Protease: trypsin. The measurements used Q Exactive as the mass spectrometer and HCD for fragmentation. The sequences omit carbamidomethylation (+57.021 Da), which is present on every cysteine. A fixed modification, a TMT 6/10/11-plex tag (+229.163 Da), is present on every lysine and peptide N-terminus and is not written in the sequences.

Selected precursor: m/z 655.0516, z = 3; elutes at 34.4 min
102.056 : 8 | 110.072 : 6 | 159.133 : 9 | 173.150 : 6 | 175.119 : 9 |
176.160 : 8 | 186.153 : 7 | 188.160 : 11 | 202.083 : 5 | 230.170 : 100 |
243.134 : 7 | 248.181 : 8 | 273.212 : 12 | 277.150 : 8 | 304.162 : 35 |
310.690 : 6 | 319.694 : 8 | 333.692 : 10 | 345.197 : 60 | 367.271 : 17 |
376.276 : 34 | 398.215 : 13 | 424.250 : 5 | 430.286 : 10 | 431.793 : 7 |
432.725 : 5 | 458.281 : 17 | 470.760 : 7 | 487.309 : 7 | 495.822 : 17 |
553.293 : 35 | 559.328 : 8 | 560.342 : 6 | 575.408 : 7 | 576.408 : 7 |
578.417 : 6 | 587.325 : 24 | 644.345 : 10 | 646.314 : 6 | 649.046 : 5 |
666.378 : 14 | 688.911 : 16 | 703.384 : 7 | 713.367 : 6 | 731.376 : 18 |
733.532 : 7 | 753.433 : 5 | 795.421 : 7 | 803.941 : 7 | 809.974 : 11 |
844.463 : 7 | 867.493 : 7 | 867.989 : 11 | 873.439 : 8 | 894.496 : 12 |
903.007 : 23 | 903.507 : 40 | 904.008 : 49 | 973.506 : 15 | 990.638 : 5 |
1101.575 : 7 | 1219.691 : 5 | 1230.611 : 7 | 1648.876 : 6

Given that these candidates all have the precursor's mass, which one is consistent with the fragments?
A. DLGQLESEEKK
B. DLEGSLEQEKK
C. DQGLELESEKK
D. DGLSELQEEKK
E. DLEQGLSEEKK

B
The counts of b and y ions that match are 10 for A, 18 for B, 8 for C, 11 for D and 12 for E.

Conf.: 99%
Peaks accounted for: 376.276 = y1 +K, 733.532 = y2 +K, 367.271 = y2^2, 431.793 = y3^2 +E, 990.638 = y4 +Q, 495.822 = y4^2, 560.342 = y5^2 +E, 688.911 = y8^2 +GSL, 753.433 = y9^2 +E, 809.974 = y10^2 +L, 345.197 = b1 +D, 458.281 = b2 +L, 587.325 = b3 +E, 644.345 = b4 +G, 731.376 = b5 +S, 844.463 = b6 +L, 973.506 = b7 +E, 1230.611 = b9 +QE, 487.309 = y4-NH3^2, 713.367 = b5-H2O, 430.286 = a2, 559.328 = a3, 703.384 = a5, 649.046 = parent-H2O^3, 102.056 = imm(E), 230.170 = tag ion